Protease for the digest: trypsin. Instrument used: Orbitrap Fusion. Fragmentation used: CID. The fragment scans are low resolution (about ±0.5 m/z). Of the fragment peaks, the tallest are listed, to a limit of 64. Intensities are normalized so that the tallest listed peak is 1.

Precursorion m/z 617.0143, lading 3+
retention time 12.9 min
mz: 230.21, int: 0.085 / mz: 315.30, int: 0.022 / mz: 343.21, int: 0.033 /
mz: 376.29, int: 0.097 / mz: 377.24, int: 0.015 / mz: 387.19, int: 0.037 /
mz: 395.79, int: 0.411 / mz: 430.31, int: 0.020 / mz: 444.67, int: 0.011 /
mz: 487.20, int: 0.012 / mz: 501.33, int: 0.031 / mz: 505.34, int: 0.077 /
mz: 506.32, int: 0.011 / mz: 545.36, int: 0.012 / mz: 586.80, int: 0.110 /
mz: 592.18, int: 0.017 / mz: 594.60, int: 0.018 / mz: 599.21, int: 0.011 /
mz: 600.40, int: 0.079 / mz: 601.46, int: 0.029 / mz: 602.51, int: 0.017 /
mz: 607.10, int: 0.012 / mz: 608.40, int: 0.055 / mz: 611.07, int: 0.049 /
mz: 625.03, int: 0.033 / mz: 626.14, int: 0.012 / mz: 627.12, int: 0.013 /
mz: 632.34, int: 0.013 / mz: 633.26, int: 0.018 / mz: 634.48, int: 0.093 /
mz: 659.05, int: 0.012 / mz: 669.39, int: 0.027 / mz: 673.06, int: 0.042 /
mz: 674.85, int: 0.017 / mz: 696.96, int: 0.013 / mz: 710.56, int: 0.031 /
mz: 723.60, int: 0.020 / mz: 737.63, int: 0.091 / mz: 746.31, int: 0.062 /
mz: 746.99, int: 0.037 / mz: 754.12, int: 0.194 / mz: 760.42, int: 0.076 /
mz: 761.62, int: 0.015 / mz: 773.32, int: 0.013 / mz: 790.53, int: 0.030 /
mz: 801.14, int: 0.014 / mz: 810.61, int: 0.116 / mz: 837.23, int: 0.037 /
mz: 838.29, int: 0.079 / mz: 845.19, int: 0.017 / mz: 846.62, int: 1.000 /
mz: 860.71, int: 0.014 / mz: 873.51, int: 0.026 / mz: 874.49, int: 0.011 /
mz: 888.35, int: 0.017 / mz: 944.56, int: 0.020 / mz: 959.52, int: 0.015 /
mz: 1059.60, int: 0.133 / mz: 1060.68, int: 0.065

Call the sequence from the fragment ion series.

Since the precursor at m/z 617.0143 has charge 3+, its neutral mass is 1848.021 Da.

From a start of water plus a proton (19.018), the y ions read from the C-terminal end:
y1 376.29: +357.27 = K(+229.16)
y2 505.34: +129.05 = E
y3 634.48: +129.14 = E
y4 790.53: +156.05 = R
What is left from the last y ion to MH+: 1058.50 = a gap, not read here

b ions in order from the N-terminus, measured from a proton (1.007):
b1 343.21: +342.20 = L/I with the terminal +229.16
b3 501.33: +158.12 = a gap (could be A + S, or G + T, in either order)
b4 600.40: +99.07 = V
b5 760.42: +160.02 = C(+57.02)
b6 873.51: +113.09 = L/I
b7 944.56: +71.05 = A
b8 1059.60: +115.04 = D

From these steps alone: (+229.16)-L<158.12>VC(+57.02)LADREEK(+229.16). Mass does not tell L from I, so L stands for either.

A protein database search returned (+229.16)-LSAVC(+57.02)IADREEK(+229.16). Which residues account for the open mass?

- SA: calculated 158.069, observed 158.12
Calculated mass 1848.018 Da; observed 1848.021 Da.

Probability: 99%
Assigned peaks: 315.30 [a1], 343.21 [b1], 376.29 [y1], 377.24 [y1 M+1], 395.79 [y4^2], 501.33 [b3], 505.34 [y2], 506.32 [y2 M+1], 600.40 [b4], 601.46 [b4 M+1], 608.40 [b9^2], 611.07 [precursor-18^3], 634.48 [y3], 673.06 [b10^2], 710.56 [y10^2], 737.63 [b11^2], 754.12 [y11^2], 760.42 [b5], 790.53 [y4], 873.51 [b6], 874.49 [b6 M+1], 944.56 [b7], 1059.60 [b8], 1060.68 [b8 M+1]